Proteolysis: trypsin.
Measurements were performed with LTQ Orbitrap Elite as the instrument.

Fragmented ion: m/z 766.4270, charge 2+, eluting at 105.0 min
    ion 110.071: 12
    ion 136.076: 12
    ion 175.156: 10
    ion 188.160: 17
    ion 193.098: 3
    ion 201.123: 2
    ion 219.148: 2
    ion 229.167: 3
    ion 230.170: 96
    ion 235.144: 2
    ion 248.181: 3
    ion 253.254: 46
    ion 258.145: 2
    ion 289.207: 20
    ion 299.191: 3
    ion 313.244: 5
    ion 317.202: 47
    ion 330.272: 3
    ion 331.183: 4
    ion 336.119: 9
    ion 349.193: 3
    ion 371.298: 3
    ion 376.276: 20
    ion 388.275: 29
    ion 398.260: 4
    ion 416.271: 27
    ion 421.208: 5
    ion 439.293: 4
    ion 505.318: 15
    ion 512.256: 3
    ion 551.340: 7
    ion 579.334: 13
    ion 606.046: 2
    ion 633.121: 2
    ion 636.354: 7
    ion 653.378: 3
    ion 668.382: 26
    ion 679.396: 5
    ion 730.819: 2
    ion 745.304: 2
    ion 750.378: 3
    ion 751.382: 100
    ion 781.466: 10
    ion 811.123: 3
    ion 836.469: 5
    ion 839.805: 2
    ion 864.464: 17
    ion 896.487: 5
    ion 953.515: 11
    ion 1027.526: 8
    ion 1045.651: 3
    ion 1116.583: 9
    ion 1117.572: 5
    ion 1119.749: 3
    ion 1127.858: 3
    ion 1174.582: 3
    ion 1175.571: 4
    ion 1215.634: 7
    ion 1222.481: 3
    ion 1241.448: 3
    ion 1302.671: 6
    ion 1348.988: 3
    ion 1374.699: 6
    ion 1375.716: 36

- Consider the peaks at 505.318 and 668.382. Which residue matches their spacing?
  The peaks are 163.064 apart, matching tyrosine (Y) with residue mass 163.063.

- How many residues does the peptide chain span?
  Number of residues: 9.

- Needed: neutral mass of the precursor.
  The m/z less the proton mass (1.00728), all multiplied by 2, is 1530.839 Da.

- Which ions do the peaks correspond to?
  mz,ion
376.276,y1
505.318,y2
668.382,y3
781.466,y4
896.487,y5
953.515,y6
1116.583,y7
317.202,b1
416.271,b2
579.334,b3
636.354,b4
751.382,b5
864.464,b6
1027.526,b7
398.260,b2-H2O
289.207,a1
388.275,a2
551.340,a3
836.469,a6
336.119,internal YGD
136.076,Y immonium
230.170,whole tag

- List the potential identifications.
  [+229.1629]-SVYGDIYEK[+229.1629], 99%

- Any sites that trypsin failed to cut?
  There are none.

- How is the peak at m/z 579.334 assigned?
  m/z 579.334 is labelled b3, which refers to the first 3 residues (SVY), charge 1+.

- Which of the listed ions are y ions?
  y1, y2, y3, y4, y5, y6 and y7.

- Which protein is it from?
  Uncharacterized protein (MGAL_10B007170, A0A8B6D801), residues 101 to 109.